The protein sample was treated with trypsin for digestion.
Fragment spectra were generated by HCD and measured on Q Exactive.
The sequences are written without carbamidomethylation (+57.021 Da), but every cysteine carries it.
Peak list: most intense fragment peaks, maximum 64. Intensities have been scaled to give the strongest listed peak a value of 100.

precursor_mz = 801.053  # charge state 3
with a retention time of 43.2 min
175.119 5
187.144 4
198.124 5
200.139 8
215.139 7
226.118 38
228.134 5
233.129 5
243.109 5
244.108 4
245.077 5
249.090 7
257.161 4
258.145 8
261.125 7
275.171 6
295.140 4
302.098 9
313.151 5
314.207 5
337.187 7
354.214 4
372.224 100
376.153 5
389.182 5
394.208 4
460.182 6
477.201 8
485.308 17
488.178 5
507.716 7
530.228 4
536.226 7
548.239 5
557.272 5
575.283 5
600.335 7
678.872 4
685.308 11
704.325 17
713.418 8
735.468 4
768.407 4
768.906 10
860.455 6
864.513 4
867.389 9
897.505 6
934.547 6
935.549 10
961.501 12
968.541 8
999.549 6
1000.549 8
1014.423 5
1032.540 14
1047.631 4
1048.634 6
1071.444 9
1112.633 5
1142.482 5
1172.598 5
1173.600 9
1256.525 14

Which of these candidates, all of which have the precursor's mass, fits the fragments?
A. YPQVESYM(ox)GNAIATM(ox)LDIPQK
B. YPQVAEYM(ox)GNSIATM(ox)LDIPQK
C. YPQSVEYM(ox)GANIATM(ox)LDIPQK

C
Ion matches (b and y): 15 for A, 11 for B and 17 for C.

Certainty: 98%
Annotated peaks: y2 275.171; y3 372.224; y4 485.308; y5 600.335; y6 713.418; y7 860.455; y8 961.501; y9 1032.540; b2 261.125; b3 389.182; b5 575.283; b6 704.325; b7 867.389; b8 1014.423; b9 1071.444; b10 1142.482; b11 1256.525; y2-H2O 257.161; y2-NH3 258.145; y3-H2O 354.214; y8-CH4SO 897.505; y9-CH4SO 968.541; b5-H2O 557.272; a2 233.129; int(PQ-CO) 198.124; int(NI-CO) 200.139; int(PQ) 226.118; int(NI) 228.134; int(GAN) 243.109; int(TM(ox)) 249.090; int(PQS-H2O) 295.140; int(PQS) 313.151; int(M(ox)LD) 376.153; int(TM(ox)LD) 477.201